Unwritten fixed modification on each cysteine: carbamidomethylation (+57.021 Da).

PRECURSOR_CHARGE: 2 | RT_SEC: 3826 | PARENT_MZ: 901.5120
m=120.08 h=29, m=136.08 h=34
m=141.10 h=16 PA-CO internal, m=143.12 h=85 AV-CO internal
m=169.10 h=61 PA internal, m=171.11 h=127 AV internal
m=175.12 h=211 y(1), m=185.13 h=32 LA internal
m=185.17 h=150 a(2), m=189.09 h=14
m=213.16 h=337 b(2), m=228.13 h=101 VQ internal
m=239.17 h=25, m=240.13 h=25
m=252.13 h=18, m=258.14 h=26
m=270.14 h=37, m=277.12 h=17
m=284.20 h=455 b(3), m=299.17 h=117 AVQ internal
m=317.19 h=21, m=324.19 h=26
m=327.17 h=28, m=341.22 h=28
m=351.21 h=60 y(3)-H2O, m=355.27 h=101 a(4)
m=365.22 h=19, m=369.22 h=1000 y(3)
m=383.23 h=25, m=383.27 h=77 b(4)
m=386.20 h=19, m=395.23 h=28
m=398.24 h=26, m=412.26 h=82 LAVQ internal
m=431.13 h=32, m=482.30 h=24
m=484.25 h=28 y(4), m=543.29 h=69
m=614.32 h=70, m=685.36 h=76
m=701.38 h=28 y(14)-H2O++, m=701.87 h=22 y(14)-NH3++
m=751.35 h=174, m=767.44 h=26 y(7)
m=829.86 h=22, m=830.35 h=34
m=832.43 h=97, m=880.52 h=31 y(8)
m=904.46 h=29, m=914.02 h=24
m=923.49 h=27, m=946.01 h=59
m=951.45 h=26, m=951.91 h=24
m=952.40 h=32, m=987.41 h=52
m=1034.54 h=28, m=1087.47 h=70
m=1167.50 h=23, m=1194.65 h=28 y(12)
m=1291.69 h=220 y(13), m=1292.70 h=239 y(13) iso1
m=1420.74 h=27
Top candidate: VLAVQPAGADLAVLDPPR
Confidence: 0.99
Modified residues: none
Molecular formula: C81H136N22O24
Calculated mass: 1801.0098 Da
Cleavages seen: 10 of 17
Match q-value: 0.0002
Precursor neutral mass: 1801.009 Da
Order not shown by the fragments: V1-L2, A7-D10, A12-L14

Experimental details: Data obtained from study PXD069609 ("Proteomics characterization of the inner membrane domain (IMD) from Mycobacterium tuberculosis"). Source species: Mycobacterium tuberculosis TBR27. Recorded for this sample: material: inner membrane domain fraction; medium: Middlebrook 7H9 with OADC. enzyme=trypsin. The peptides were measured on Q Exactive.